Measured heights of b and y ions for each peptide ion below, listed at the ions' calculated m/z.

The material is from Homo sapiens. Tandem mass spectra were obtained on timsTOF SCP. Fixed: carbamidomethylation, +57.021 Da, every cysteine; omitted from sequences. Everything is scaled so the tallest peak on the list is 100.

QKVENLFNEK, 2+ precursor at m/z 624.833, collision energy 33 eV
276.155,91 "y2"
356.229,63 "b3"
390.198,100 "y3"
537.267,53 "y4"
650.351,51 "y5"
712.399,67 "b6"
764.394,63 "y6"
893.436,59 "y7"
992.505,63 "y8"

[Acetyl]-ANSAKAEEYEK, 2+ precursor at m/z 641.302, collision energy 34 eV
276.155,31 "y2"
315.130,49 "b3"
386.167,52 "b4"
439.219,100 "y3"
568.261,54 "y4"
585.299,19 "b6"
697.304,52 "y5"
714.342,27 "b7"
768.341,45 "y6"
843.384,33 "b8"
896.436,50 "y7"
967.473,26 "y8"
1006.448,30 "b9"
1054.505,42 "y9"
1135.490,29 "b10"

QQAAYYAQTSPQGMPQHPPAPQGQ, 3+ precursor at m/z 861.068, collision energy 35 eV
429.209,60 "y4"
528.765,100 "y10(2+)"
562.262,81 "b5"
694.352,95 "y7"
725.325,53 "b6"
735.351,82 "y14(2+)"
1041.479,40 "b19(2+)"
1056.522,60 "y10"
1112.501,38 "b10"

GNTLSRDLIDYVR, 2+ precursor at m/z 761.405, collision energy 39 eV
437.251,81 "y3"
552.278,100 "y4"
629.337,70 "b6"
665.362,79 "y5"
744.363,34 "b7"
778.446,52 "y6"
893.473,95 "y7"
970.532,19 "b9"
1085.559,81 "b10"
1136.606,57 "y9"

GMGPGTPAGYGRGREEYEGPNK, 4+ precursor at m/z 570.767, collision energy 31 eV
358.208,15 "y3"
400.165,45 "b5"
415.230,100 "y4"
544.273,35 "y5"
669.302,93 "b8"
707.336,61 "y6"
777.868,85 "y13(2+)"
806.379,71 "y14(2+)"
841.898,69 "y15(2+)"
890.424,33 "y16(2+)"
946.409,22 "b11"
965.421,52 "y8"
969.459,48 "y18(2+)"

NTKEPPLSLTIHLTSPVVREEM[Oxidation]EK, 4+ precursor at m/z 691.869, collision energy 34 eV
334.174,86 "b6(2+)"
390.716,35 "b7(2+)"
434.232,59 "b8(2+)"
473.235,37 "b4"
570.288,44 "b5"
610.303,69 "y10(2+)"
660.827,71 "y11(2+)"
667.341,97 "b6"
717.369,65 "y12(2+)"
722.912,100 "b13(2+)"
780.425,36 "b7"
785.898,99 "y13(2+)"
842.440,44 "y14(2+)"
892.964,52 "y15(2+)"

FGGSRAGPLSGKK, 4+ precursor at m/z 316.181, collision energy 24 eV
275.208,100 "y2"
419.261,42 "y4"
500.799,78 "y10(2+)"
505.252,35 "b5"
532.345,35 "y5"
576.289,15 "b6"
629.398,27 "y6"
633.310,44 "b7"

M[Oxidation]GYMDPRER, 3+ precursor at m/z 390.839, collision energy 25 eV
279.161,100 "y4(2+)"
304.162,53 "y2"
368.127,67 "b3"
460.263,6 "y3"
483.727,90 "y7(2+)"
499.168,42 "b4"
512.237,75 "y8(2+)"
557.315,43 "y4"
614.195,34 "b5"

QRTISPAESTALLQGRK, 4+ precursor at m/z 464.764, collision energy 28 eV
360.235,31 "y3"
386.215,91 "b3"
488.294,100 "y4"
551.814,53 "y10(2+)"
586.331,67 "b5"
587.333,77 "y11(2+)"
601.378,71 "y5"
714.462,26 "y6"

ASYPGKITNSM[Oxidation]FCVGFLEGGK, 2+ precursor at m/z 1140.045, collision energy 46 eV
261.156,12 "y3"
322.140,45 "b3"
390.198,33 "y4"
419.193,100 "b4"
476.214,37 "b5"
503.282,56 "y5"
1260.575,36 "y11"

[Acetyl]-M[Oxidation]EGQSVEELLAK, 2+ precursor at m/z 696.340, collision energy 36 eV
218.150,77 "y2"
319.096,56 "b2"
331.234,44 "y3"
376.117,42 "b3"
444.318,46 "y4"
504.176,36 "b4"
573.361,51 "y5"
591.208,72 "b5"
690.276,33 "b6"
702.403,47 "y6"
801.472,38 "y7"
819.319,37 "b7"
888.504,100 "y8"
1016.562,23 "y9"
1073.584,39 "y10"
1202.626,38 "y11"